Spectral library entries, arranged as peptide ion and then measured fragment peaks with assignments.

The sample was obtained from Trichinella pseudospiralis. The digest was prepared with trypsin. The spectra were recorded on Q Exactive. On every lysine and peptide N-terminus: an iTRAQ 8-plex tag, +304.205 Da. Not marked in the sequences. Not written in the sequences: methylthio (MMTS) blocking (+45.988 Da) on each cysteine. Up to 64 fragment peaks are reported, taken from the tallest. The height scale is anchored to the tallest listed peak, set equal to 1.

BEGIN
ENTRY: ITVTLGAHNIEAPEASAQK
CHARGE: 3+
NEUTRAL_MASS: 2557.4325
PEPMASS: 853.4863
mz	Intensity	ion
110.071	1.00	immonium H
136.076	0.07
139.086	0.06
141.093	0.29
143.099	0.16
145.100	0.27
145.110	0.09
147.109	0.29
159.103	0.14
160.088	0.05
163.097	0.13
163.111	0.10
166.101	0.08
169.097	0.11	internal AP
201.179	0.30
203.183	0.32
219.190	0.23
221.193	0.20
227.101	0.10	internal PE
252.108	0.17	internal HN
298.138	0.10	internal EAP
304.225	0.07
305.206	0.33
376.283	0.15
390.296	0.06	a1+
404.275	0.80
418.290	0.44	b1+
450.189	0.07
451.311	0.39	y1+
475.314	0.07
501.329	0.07	b2-H2O+
519.336	0.09	b2+
535.332	0.17
549.329	0.47	b8++
562.346	0.08	y2-NH3+
579.372	0.06	y2+
592.355	0.13
597.348	0.05	b9-H2O++
600.392	0.05	b3-H2O+
606.350	0.88	b9++
618.404	0.17	b3+
648.896	0.09
650.408	0.11	y3+
662.893	0.16	b10++
680.371	0.05
701.443	0.07	b4-H2O+
718.908	0.09	b11-NH3++
719.452	0.14	b4+
727.414	0.19	b11++
737.436	0.12	y4+
754.421	0.06	b12-NH3++
762.934	0.13	b12++
773.404	0.06
794.423	0.05
808.484	0.11	y5+
809.473	0.06
832.544	0.10	b5+
889.558	0.23	b6+
907.494	0.06
960.592	0.43	b7+
1034.567	0.43	y7+
1036.560	0.07
1105.599	0.12	y8+
1234.643	0.11	y9+
END
P(correct): 99%